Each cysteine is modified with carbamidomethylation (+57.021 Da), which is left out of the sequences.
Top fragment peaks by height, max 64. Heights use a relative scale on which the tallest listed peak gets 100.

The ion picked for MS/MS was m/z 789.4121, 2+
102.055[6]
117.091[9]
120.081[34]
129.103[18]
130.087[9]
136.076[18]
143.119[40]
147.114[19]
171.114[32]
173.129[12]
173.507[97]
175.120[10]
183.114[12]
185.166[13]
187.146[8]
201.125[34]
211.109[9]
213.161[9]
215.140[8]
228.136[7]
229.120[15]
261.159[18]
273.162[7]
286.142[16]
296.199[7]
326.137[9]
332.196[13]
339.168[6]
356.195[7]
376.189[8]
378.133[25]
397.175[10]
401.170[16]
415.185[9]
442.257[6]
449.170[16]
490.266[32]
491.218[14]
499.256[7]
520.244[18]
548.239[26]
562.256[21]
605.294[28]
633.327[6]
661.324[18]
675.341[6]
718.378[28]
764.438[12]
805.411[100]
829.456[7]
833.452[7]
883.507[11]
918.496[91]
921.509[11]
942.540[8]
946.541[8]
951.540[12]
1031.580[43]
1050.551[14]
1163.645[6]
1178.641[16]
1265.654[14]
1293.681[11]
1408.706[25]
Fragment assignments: y1 147.114, y7 921.509, y8 1050.551, y9 1163.645, b2 229.120, b4 415.185, y1-18 129.103, y1-17 130.087, b2-18 211.109, b3-18 326.137, b4-18 397.175, a1 102.055, a2 201.125, Imm-Y 136.076
Candidate: EVDAIEYLEQQLK - 0.90
Mods: none
Calculated mass: 1576.7985 Da
Bonds covered: 5 of 12
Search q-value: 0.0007
Protein: Calcium permeable stress-gated cation channel 1 (CSC1, Q06538)
Protein's organism: Saccharomyces cerevisiae
Observed mass: 1576.810 Da

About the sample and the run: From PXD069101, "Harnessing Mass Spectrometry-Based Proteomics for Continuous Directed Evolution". The sample was prepared from Saccharomyces cerevisiae. Experimental condition: method: nano C18 LC, Orbitrap Fusion DDA, label-free. Protein digestion was performed with trypsin. How were the ions fragmented? By HCD.